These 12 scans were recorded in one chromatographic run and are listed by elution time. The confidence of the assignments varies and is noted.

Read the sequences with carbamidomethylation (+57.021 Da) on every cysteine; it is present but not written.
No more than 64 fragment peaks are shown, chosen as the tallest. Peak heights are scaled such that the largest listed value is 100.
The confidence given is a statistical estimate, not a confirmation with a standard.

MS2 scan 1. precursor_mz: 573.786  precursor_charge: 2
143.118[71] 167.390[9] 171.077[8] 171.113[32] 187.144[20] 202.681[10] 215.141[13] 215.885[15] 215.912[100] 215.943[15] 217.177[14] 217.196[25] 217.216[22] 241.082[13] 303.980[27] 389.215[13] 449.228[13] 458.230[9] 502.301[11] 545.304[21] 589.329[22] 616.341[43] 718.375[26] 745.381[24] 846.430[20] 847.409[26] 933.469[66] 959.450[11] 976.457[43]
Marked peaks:
- y3, 389.22
- y4, 502.30
- y5, 589.33
- y6, 718.38
- y7, 847.41
- y8, 976.46
- b2, 171.11
- a2, 143.12
Peptide matches:
#1 AVEEESLNQK	0.99
PTMs: none | Matched intensity: 33%

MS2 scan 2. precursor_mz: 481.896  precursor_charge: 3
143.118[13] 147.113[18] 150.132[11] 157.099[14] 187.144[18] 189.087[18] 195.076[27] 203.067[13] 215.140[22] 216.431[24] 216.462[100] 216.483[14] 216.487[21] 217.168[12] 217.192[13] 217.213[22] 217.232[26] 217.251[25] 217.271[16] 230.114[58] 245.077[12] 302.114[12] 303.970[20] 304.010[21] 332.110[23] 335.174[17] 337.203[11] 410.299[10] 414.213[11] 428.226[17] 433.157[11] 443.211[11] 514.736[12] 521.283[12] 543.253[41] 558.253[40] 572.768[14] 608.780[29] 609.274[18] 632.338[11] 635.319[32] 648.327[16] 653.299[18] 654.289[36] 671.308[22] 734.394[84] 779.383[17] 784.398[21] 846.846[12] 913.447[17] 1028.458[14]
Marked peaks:
- y1, 147.11
- y4, 428.23
- y5, 543.25
- y6, 671.31
- y7, 784.40
- y8, 913.45
- y9, 1028.46
- y9^2, 514.74
- y10^2, 558.25
- y11^2, 608.78
- y6-H2O, 653.30
- y6-NH3, 654.29
- int(SDE), 332.11
- int(TSDE), 433.16
Peptide matches:
#1 GGLTSDEIQN(+0.98)SGHK	0.98
PTMs: deamidation on N10 | Matched intensity: 28%

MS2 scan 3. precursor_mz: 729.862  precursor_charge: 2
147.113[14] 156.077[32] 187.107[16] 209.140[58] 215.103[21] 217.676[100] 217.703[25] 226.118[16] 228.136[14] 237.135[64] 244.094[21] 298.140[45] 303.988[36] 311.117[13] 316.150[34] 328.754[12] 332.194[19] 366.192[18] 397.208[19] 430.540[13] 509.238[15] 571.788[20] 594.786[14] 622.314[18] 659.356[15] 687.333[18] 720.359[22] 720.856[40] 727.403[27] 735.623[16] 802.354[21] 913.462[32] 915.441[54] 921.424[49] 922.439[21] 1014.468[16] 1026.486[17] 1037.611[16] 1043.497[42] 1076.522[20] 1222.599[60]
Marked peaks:
- y5, 687.33
- y6, 802.35
- y7, 915.44
- y8, 1043.50
- y9^2, 571.79
- y10^2, 622.31
- b2, 215.10
- b3, 316.15
- y8-NH3, 1026.49
- b3-H2O, 298.14
- b4-H2O, 397.21
- a2, 187.11
- p-H2O^2, 720.36
- p-H2O^2 isotope, 720.86
Peptide matches:
#1 DVTVQIDNHNFR via the M+1 peak	0.99
PTMs: none | Matched intensity: 34%

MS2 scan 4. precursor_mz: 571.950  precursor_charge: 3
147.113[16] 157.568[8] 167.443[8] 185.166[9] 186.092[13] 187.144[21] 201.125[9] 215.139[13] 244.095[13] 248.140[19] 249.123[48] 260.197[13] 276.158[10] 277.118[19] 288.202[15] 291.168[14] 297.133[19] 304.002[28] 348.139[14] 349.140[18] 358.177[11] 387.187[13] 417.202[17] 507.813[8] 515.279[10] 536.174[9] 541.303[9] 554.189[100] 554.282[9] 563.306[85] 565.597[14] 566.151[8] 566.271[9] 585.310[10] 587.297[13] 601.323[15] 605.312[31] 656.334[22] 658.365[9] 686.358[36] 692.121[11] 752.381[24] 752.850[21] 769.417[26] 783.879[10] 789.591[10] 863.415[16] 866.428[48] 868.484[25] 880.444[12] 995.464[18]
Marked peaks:
- y1, 147.11
- y2, 276.16
- y5, 605.31
- y6, 752.38
- y7, 880.44
- b2, 277.12
- b5, 587.30
- b6, 686.36
- b7^2, 417.20
- b13^2, 783.88
- y3-H2O, 387.19
- y7-NH3, 863.42
- a2, 249.12
- a6, 658.37
Peptide matches:
#1 FERPGVM(+15.99)QFSLEEK via the M+1 peak	0.99
PTMs: oxidation on M7 | Matched intensity: 28%

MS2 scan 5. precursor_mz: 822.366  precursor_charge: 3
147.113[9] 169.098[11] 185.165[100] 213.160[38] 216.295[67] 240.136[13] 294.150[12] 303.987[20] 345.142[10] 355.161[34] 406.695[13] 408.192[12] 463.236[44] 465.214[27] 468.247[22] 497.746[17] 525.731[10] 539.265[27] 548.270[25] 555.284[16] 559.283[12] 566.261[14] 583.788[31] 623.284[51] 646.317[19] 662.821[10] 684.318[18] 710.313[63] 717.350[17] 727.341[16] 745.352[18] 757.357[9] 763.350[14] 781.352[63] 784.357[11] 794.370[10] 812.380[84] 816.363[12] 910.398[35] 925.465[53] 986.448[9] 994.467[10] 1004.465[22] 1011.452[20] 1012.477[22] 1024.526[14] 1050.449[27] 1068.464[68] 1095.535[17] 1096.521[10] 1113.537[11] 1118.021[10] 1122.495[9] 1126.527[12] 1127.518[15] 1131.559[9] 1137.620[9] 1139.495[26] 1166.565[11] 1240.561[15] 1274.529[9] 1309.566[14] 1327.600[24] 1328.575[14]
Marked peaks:
- y1, 147.11
- y9, 1131.56
- y9-H2O, 1113.54
- p-NH3^3, 816.36
Peptide matches:
#1 NPDFHGFHHDEPIVDEWNMK via the M+1 peak	0.45

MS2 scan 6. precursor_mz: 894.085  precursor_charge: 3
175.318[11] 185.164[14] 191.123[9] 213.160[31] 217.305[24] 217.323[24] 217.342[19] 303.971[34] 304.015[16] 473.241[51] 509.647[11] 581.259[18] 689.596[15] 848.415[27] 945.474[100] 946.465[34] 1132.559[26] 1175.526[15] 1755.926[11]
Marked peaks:
- y5, 581.26
- y8, 848.42
- y9, 945.47
- y9^2, 473.24
- y11, 1175.53
- b2, 213.16
- b11, 1132.56
- a2, 185.16
Peptide matches:
#1 VLVSGPATDYEVN(+0.98)GTDDPPAVEMSSK via the M+1 peak	0.60

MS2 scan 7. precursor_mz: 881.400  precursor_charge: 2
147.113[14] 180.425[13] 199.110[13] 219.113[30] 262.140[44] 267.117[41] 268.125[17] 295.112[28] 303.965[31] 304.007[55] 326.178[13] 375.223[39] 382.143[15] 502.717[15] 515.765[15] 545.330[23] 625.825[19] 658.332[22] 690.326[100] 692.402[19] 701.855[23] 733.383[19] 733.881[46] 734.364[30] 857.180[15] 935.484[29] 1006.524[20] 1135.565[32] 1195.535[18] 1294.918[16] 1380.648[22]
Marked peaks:
- y1, 147.11
- y2, 262.14
- y3, 375.22
- y5, 545.33
- y6, 692.40
- y8, 935.48
- y9, 1006.52
- y10, 1135.57
- y12^2, 690.33
- b2, 295.11
- b3, 382.14
- y12-CH4SO^2, 658.33
- a2, 267.12
Peptide matches:
#1 YMSPM(+15.99)EAQDFGIIDK via the M+1 peak	0.99
PTMs: oxidation on M5 | Matched intensity: 51%

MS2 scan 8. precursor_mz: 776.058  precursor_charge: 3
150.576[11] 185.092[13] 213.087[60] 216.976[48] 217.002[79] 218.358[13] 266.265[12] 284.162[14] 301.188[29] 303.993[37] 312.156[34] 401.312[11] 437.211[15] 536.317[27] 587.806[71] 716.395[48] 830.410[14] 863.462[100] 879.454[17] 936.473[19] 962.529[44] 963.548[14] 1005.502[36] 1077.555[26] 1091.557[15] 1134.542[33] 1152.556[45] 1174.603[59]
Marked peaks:
- y3, 301.19
- y7, 716.40
- y8, 863.46
- y9, 962.53
- y10, 1077.56
- y11, 1174.60
- y11^2, 587.81
- b5, 536.32
- b8, 879.45
- b9, 936.47
- b11, 1152.56
- y3-NH3, 284.16
- b10-H2O, 1005.50
- b11-H2O, 1134.54
- int(PD-CO), 185.09
- int(PD), 213.09
- int(PDV), 312.16
Peptide matches:
#1 ATLHIVEDGSEPDVFSNTLGPK	0.90
PTMs: none | Matched intensity: 72%

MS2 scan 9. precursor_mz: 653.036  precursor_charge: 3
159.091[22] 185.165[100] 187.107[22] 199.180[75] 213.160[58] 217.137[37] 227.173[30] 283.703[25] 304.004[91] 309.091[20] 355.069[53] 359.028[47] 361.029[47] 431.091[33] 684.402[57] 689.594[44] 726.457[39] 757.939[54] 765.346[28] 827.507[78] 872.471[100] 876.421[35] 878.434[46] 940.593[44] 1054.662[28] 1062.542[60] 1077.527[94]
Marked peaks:
- y6, 726.46
- y7, 827.51
- y8, 940.59
- y12^2, 684.40
- y13^2, 757.94
- y15^2, 872.47
- b2, 213.16
- a2, 185.17
Peptide matches:
#1 VLDNFGQEIITVNRPLK via the M+1 peak	0.90
PTMs: none | Matched intensity: 39%

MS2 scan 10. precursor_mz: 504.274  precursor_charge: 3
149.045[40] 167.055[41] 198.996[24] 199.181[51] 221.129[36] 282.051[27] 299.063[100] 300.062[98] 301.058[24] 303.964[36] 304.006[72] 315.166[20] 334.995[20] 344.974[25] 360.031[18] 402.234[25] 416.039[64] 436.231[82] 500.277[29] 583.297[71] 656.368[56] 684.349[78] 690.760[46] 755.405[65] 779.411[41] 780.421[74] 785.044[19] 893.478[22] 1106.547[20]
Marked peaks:
- y3, 436.23
- y4, 583.30
- y5, 684.35
- b4, 500.28
- b6, 656.37
- y8-H2O, 893.48
- p^2, 755.41
Peptide matches:
#1 KEEIVGVATFFNR via the M+1 peak	0.90
PTMs: none | Matched intensity: 30%

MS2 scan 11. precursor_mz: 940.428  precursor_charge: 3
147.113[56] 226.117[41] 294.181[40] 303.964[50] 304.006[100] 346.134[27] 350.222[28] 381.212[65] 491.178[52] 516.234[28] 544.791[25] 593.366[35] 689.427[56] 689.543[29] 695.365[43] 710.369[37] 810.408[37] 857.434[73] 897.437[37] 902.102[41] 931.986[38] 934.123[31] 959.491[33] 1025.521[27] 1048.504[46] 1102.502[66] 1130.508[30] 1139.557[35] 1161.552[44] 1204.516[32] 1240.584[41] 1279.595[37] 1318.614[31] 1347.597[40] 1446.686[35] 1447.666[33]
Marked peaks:
- y1, 147.11
- y6, 695.37
- y7, 810.41
- y9, 1102.50
- b3, 350.22
- b6, 710.37
- b7, 857.43
- b11, 1347.60
- int(PDYD), 491.18
Peptide matches:
#1 VHLSICFPDYDGPNTYEDASNYIK via the M+1 peak	0.90
PTMs: only the fixed ones | Matched intensity: 29%

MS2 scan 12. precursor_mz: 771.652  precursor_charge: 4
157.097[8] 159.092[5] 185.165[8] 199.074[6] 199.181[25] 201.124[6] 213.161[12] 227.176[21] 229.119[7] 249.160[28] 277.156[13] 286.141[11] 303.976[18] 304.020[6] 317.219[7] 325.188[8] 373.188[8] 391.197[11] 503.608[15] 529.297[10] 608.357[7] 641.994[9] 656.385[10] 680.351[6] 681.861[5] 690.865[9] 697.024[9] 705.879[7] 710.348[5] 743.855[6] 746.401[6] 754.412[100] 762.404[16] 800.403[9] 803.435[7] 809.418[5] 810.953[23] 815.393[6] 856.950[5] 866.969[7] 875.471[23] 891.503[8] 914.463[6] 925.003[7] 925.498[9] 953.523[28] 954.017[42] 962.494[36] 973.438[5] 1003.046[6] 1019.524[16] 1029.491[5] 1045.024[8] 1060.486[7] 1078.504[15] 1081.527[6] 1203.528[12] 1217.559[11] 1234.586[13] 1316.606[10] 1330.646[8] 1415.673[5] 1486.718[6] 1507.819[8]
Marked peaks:
- y3, 317.22
- y5, 529.30
- y8, 891.50
- y12^2, 705.88
- y13, 1507.82
- y13^2, 754.41
- y14^2, 810.95
- y15^2, 875.47
- y16^2, 925.00
- y17^2, 953.52
- y18^2, 1003.05
- b2, 227.18
- b11, 1078.50
- b13, 1234.59
- y15-NH3^2, 866.97
- b11-H2O, 1060.49
- a2, 199.18
- int(VG), 157.10
- int(IV-CO), 185.17
- int(EV-CO), 201.12
- int(IV), 213.16
- int(EV), 229.12
- int(EVG), 286.14
- int(PFQ), 373.19
- y16^2 isotope, 925.50
- y17^2 isotope, 954.02
Peptide matches:
#1 LIVGGMM(+15.99)GSSEVGVELPFQLMHPKPDAVK via the M+1 peak	0.45
#2 LIVGGM(+15.99)MGSSEVGVELPFQLMHPKPDAVK via the M+1 peak	0.45

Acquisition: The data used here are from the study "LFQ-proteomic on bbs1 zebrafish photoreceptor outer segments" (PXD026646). Sample source (organism): Danio rerio. Study of the role of Bbs1/BBSome in zebrafish photoreceptor outer segment protein composition. Outer segments were mechanically isolated and sucrose-gradient enriched from adult (5 month) zygotic bbs1 mutants and wild-type sibling controls (4 pooled samples each) and analysed by label-free quantitative proteomics. Sample details: material: photoreceptor outer segments (retina); genotype: bbs1 knockout; time: adult, 5 months; extract: sucrose gradient enriched outer segments. The enzyme used for digestion was trypsin. Instrument and fragmentation method: Q Exactive HF, HCD.